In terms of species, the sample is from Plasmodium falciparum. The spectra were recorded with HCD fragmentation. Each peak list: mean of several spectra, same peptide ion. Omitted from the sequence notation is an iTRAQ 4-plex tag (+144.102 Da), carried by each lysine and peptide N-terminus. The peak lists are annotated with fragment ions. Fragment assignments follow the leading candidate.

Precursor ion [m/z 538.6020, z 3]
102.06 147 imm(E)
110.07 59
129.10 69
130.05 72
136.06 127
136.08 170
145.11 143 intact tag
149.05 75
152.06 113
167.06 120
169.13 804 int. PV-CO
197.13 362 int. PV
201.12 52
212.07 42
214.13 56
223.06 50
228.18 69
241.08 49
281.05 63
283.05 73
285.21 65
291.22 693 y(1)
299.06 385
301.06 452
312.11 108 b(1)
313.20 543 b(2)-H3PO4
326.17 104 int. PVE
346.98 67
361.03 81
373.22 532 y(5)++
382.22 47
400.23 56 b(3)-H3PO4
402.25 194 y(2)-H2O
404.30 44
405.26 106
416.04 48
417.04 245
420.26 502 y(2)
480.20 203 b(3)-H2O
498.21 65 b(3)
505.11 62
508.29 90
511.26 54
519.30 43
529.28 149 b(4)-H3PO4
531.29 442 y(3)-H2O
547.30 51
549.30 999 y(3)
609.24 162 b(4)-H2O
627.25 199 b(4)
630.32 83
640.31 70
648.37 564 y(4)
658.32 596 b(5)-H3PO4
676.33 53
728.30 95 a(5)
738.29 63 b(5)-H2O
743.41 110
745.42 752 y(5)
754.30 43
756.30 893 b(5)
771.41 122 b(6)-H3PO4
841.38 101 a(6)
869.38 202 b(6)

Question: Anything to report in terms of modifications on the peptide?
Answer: Yes; phosphorylation on S1.

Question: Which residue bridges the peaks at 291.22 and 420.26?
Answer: Gap 129.04: glutamate (E), residue mass 129.04.

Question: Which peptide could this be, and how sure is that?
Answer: S[+79.9663]VSEEIPVEEK 99%

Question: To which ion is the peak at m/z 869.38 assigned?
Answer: The ion observed at m/z 869.38 is b(6). It represents the first 6 residues (SVSEEI), charge 1+.

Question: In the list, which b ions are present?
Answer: b1, b3, b4, b5 and b6.